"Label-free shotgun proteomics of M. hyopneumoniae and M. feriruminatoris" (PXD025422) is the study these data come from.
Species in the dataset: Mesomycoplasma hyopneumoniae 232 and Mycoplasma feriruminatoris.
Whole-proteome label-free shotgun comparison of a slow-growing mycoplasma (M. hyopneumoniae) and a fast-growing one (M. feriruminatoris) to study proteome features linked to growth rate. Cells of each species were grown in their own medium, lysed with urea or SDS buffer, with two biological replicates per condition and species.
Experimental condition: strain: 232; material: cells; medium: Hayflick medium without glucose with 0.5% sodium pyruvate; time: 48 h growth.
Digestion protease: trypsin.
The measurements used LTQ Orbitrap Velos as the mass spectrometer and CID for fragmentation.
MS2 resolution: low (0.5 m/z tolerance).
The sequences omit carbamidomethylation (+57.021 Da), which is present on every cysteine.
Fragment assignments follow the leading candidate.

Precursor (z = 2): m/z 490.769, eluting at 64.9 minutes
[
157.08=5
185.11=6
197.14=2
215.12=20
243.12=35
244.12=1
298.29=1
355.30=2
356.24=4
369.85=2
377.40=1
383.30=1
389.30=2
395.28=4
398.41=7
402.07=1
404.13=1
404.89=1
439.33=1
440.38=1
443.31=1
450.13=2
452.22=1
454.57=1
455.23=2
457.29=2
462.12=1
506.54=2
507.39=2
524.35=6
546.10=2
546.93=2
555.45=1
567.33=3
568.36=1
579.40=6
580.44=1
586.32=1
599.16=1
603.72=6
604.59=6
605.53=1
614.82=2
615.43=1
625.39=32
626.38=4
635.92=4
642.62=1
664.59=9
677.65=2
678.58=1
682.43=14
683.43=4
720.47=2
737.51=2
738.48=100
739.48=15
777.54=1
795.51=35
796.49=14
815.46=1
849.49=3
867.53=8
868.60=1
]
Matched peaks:
| m/z | ion |
|---|---|
| 395.28 | y3 |
| 524.35 | y4 |
| 625.39 | y5 |
| 738.48 | y6 |
| 369.85 | y6^2 |
| 867.53 | y7 |
| 243.12 | b2 |
| 356.24 | b3 |
| 720.47 | y6-H2O |
| 849.49 | y7-H2O |
| 215.12 | a2 |
| 626.38 | y5 13C |
| 739.48 | y6 13C |
| 868.60 | y7 13C |
Peptide call: LEITEFTK [high]
Modifications: none
Formula: C45H73N9O15
Intensity explained: 58%
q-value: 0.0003
Protein: Gcp-like domain-containing protein (mhp554, Q600A2)
Order not shown by the fragments: F6-K8